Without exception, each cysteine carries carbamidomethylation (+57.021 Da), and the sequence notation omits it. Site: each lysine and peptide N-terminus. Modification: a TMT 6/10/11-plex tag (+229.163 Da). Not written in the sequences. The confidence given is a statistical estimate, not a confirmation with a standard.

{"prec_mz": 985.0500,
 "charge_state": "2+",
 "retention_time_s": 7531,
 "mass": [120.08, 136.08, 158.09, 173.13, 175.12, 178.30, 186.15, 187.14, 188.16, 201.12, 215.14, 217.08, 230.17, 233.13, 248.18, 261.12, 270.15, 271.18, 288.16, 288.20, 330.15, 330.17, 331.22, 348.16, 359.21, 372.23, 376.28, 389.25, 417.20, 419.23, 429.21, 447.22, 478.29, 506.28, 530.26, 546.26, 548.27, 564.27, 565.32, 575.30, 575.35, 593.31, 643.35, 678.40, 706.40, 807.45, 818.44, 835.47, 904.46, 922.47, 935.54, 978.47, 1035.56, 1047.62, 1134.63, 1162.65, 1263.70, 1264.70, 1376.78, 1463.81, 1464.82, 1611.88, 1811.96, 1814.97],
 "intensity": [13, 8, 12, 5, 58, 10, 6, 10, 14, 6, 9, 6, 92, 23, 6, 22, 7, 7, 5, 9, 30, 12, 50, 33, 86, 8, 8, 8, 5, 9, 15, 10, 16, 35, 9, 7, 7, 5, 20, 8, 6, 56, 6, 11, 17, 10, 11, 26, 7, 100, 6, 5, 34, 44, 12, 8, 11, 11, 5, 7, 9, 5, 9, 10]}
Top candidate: EFSITDLVPYSVTLR (0.99)
Mods: only the fixed ones | Mass error: +4.2 ppm | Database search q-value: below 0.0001 | Protein match: Heat shock 70 kDa protein 4L (Hspa4l, P48722) | Residues: 391-405 | Protein's organism: Mus musculus | Order taken from the database: P9-Y10, S11-V12
Annotation:
* 175.12 = y1
* 288.20 = y2
* 389.25 = y3
* 575.35 = y5
* 835.47 = y7
* 1047.62 = y9
* 1162.65 = y10
* 1263.70 = y11
* 1376.78 = y12
* 1463.81 = y13
* 359.21 = b1
* 506.28 = b2
* 593.31 = b3
* 706.40 = b4
* 807.45 = b5
* 922.47 = b6
* 1035.56 = b7
* 1134.63 = b8
* 158.09 = y1-NH3
* 271.18 = y2-NH3
* 372.23 = y3-NH3
* 818.44 = y7-NH3
* 575.30 = b3-H2O
* 904.46 = b6-H2O
* 331.22 = a1
* 478.29 = a2
* 565.32 = a3
* 678.40 = a4
* 173.13 = int SI-CO
* 187.14 = int IT-CO
* 201.12 = int SI
* 215.14 = int IT
* 217.08 = int TD
* 233.13 = int PY-CO
* 261.12 = int PY
* 270.15 = int SVT-H2O
* 288.16 = int SVT
* 330.15 = int PYS-H2O
* 330.17 = int ITD
* 348.16 = int PYS
* 417.20 = int SITD
* 447.22 = int VPYS
* 548.27 = int PYSVT
* 120.08 = immonium F
* 136.08 = immonium Y
* 230.17 = intact tag
* 1264.70 = y11 iso1
* 1464.82 = y13 iso1

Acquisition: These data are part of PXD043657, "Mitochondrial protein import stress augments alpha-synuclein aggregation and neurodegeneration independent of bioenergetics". In terms of species, the sample is from Mus musculus. The proteins had been digested by trypsin. What were the spectra measured on? Orbitrap Fusion Lumos.